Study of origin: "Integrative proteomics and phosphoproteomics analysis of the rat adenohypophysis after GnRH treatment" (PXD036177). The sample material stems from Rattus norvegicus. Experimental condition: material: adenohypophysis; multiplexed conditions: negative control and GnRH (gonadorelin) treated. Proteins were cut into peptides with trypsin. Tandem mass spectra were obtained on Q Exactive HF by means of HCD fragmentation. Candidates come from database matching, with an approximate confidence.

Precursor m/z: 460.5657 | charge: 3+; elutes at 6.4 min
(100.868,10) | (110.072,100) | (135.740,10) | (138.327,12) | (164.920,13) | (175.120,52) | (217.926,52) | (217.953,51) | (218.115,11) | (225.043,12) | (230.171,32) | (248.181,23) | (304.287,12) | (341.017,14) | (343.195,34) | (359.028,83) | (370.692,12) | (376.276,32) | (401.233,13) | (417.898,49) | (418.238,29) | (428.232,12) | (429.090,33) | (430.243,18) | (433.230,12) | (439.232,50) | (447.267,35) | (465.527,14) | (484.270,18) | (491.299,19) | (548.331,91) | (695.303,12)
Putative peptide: (+229.16)-NGM(+15.99)M(+15.99)HGDK(+229.16) (secure, 98%)
Modifications: a TMT 6/10/11-plex tag on the N-terminus, oxidation on M3, oxidation on M4 and a TMT 6/10/11-plex tag on K8 | Chemical formula: C50[13C]8H96N14[15N]2O18S2 | Calculated mass: 1378.6739 Da | Intensity explained: 41% | Bond coverage: 5 of 7 | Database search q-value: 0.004 | Measured neutral mass: 1378.675 Da
Peak labels:
(100.868,10) [n/a] | (110.072,100) [imm(H)] | (135.740,10) [n/a] | (138.327,12) [n/a] | (164.920,13) [n/a] | (175.120,52) [n/a] | (217.926,52) [n/a] | (217.953,51) [n/a] | (218.115,11) [n/a] | (225.043,12) [n/a] | (230.171,32) [whole tag] | (248.181,23) [n/a] | (304.287,12) [n/a] | (341.017,14) [n/a] | (343.195,34) [y4²⁺] | (359.028,83) [n/a] | (370.692,12) [n/a] | (376.276,32) [y1] | (401.233,13) [b2] | (417.898,49) [n/a] | (418.238,29) [n/a] | (428.232,12) [n/a] | (429.090,33) [n/a] | (430.243,18) [n/a] | (433.230,12) [n/a] | (439.232,50) [prec-CH4SO³⁺] | (447.267,35) [n/a] | (465.527,14) [n/a] | (484.270,18) [b3-CH4SO] | (491.299,19) [y2] | (548.331,91) [y3] | (695.303,12) [b4]